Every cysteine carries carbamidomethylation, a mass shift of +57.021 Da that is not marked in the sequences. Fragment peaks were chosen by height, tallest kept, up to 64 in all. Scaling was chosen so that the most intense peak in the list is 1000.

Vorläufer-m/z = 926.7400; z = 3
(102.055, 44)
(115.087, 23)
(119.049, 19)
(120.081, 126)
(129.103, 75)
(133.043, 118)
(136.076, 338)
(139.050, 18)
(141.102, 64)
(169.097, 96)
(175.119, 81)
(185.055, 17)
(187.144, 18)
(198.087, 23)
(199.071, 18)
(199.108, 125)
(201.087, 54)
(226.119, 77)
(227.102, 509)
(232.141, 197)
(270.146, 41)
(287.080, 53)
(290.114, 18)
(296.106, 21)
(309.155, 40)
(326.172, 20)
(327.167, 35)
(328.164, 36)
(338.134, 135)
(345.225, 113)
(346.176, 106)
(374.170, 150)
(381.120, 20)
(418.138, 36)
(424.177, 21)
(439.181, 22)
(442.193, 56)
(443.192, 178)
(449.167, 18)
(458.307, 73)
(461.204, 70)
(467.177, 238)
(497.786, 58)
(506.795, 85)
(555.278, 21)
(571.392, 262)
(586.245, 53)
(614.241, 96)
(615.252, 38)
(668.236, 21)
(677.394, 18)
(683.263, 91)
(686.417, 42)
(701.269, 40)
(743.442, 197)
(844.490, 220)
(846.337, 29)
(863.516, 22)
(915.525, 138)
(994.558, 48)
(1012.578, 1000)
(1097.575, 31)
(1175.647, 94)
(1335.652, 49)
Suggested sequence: Q(deam)EPEFSYGCAEGSCYPATGDLLIGR, probability 98%
Mods: deamidation on Q1; Monoisotopic mass: 2777.1949 Da; Precursor error: +1.2 ppm; Intensity explained: 80%; Backbone bonds with an ion: 11 of 24; From protein: Laminin subunit beta-1 (LAMB1, P07942); Observed mass: 2777.198 Da; Residues whose order the peaks leave open: Q1-C14
Labelled peaks: 1012.578 = y10, 227.102 = EP internal, 136.076 = imm. Y, 571.392 = y5, 467.177 = b4-H2O, 844.490 = y8, 232.141 = y2, 743.442 = y7, 374.170 = PEF internal, 915.525 = y9, 338.134 = b3-H2O, 120.081 = imm. F, 199.108 = EP-CO internal, 133.043 = imm. C(cam), 345.225 = y3, 169.097 = PA internal, 614.241 = b5-H2O, 1175.647 = y11, 506.795 = y10 2+, 175.119 = y1, 458.307 = y4, 461.204 = PEFS internal, 141.102 = PA-CO internal, 497.786 = y10-H2O 2+, 442.193 = PATGD internal, 201.087 = AE internal, 102.055 = a1, 686.417 = y6, 270.146 = PAT internal, 418.138 = GCAE internal, 327.167 = PATG internal, 555.278 = PATGDL internal, 381.120 = YGC internal

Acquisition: Species of origin: Homo sapiens. Sample details: strain: primary human umbilical vein endothelial cells (HUVEC); material: cells; extract: nuclear protein fraction; treatment: untreated control; method: Q Exactive, data-dependent label-free. MS2 fragmentation method: HCD.